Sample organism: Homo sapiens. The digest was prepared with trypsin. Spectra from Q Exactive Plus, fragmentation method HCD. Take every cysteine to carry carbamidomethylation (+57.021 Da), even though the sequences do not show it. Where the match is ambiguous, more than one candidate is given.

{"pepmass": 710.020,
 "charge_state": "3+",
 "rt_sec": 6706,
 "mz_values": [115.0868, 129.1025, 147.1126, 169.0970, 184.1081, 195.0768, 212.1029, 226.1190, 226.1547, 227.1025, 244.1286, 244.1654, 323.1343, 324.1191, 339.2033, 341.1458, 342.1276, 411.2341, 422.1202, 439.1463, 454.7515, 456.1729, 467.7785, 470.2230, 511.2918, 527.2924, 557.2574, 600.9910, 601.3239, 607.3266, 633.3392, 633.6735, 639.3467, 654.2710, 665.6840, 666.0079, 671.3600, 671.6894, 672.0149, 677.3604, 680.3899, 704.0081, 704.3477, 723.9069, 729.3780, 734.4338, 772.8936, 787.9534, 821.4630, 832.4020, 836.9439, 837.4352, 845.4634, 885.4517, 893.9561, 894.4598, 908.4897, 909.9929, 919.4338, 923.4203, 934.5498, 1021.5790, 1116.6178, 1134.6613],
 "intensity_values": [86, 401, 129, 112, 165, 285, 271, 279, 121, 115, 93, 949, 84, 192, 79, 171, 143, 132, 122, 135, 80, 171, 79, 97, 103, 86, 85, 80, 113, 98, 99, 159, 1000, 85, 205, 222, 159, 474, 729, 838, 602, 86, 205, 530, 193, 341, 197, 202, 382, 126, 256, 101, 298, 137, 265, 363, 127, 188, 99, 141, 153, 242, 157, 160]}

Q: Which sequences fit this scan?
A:
#1 NPEDKSPQLSLSPRPAS[Phospho]PK (secure, 99%)

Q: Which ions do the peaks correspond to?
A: y_1-18 (129.1025) | y_1 (147.1126) | PA internal (169.0970) | a_2 (184.1081) | b_2-17 (195.0768) | b_2 (212.1029) | PQ internal (226.1190) | y_2-18 (226.1547) | PE internal (227.1025) | DK internal (244.1286) | y_2 (244.1654) | b_3-18 (323.1343) | b_3-17 (324.1191) | PQL internal (339.2033) | b_3 (341.1458) | PED internal (342.1276) | y_8-98^2 (411.2341) | b_4-17 (439.1463) | b_4 (456.1729) | y_9-98^2 (467.7785) | PEDK internal (470.2230) | y_10-98^2 (511.2918) | PEDKS internal (557.2574) | b_6-17 (654.2710) | precursor-98^3 (677.3604) | y_13-98^2 (680.3899) | precursor-18^3 (704.0081) | precursor-17^3 (704.3477) | y_14-98^2 (723.9069) | y_13^2 (729.3780) | y_7-98 (734.4338) | y_14^2 (772.8936) | y_15-98^2 (787.9534) | y_8-98 (821.4630) | y_7 (832.4020) | y_15^2 (836.9439) | y_16-98^2 (845.4634) | y_16-18^2 (885.4517) | b_17-98^2 (893.9561) | y_16^2 (894.4598) | y_17-98^2 (909.9929) | y_8 (919.4338) | y_9-98 (934.5498) | y_10-98 (1021.5790) | y_11-98 (1134.6613)

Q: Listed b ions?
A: b2, b3 and b4.

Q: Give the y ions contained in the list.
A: y1, y2, y7, y8, y13, y14, y15 and y16.